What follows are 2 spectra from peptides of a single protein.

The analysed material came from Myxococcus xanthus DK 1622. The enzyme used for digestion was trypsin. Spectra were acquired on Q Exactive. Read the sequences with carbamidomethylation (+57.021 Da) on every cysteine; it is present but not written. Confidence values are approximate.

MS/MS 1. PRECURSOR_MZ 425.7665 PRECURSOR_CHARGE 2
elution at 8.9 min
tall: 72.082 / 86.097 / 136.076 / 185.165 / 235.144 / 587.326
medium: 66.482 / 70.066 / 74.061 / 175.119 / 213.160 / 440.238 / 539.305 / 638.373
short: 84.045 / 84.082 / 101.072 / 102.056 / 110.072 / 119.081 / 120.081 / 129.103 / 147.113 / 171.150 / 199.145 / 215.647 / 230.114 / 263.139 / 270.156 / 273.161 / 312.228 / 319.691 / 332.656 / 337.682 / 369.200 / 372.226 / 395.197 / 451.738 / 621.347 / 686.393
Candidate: IVVVAHGR (confidence 0.99)
Explained peaks:
86.097 → imm L/I
72.082 → imm V
185.165 → a2
638.373 → y6
213.160 → b2
539.305 → y5
175.119 → y1
440.238 → y4
171.150 → internal VV-CO
319.691 → y6^2+
199.145 → internal VV
110.072 → imm H
270.156 → y5^2+
312.228 → b3
369.200 → y3
621.347 → y6-NH3

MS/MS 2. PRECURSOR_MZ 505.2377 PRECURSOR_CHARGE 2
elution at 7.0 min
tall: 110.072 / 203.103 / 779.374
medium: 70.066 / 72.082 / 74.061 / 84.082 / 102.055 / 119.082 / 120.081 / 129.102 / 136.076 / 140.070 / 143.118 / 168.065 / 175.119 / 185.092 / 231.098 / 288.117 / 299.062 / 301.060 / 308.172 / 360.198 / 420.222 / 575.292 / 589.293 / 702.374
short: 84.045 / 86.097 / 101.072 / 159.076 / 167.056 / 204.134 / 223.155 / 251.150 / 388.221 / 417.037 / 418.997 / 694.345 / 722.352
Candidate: TEGFSQGQR (confidence 0.99)
Explained peaks:
203.103 → a2
779.374 → y7
231.098 → b2
575.292 → y5
74.061 → a1
288.117 → b3
175.119 → y1
102.055 → imm E
120.081 → imm F
360.198 → y3
84.045 → imm E-H2O
722.352 → y6
101.072 → imm Q

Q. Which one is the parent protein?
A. Sodium ABC tranporter ATP-binding protein NatA (natA, Q1CXC9).

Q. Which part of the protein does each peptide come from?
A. TEGFSQGQR (131-139), IVVVAHGR (203-210).

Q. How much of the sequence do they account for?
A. Residue count: 17 covered of 245 total (7%).